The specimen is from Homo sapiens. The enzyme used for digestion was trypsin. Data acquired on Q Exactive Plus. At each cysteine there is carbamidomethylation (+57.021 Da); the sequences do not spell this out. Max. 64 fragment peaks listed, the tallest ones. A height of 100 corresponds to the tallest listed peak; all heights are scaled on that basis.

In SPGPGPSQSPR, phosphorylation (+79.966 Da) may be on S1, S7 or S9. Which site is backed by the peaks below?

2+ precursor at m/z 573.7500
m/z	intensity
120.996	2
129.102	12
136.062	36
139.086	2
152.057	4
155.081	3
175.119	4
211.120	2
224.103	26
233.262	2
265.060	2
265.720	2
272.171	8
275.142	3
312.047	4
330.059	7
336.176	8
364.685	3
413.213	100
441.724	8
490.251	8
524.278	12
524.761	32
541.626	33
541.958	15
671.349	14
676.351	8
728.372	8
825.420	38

The modified site is S1, giving S[Phospho]PGPGPSQSPR. On the basis of y8²⁺ at 413.213, y6 at 671.349 and y8 at 825.420, the site that fits is S1, not S7. y8²⁺ at 413.213, y6 at 671.349 and y8 at 825.420 can be explained by S1 but not by S9.

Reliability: confident
Assigned peaks:
m/z 155.08: int. PG
m/z 175.12: y1
m/z 224.10: b3-H3PO4
m/z 265.06: b2
m/z 272.17: y2
m/z 336.18: y6²⁺
m/z 364.69: y7²⁺
m/z 413.21: y8²⁺
m/z 441.72: y9²⁺
m/z 490.25: y10²⁺
m/z 524.76: p-H3PO4²⁺
m/z 671.35: y6
m/z 728.37: y7
m/z 825.42: y8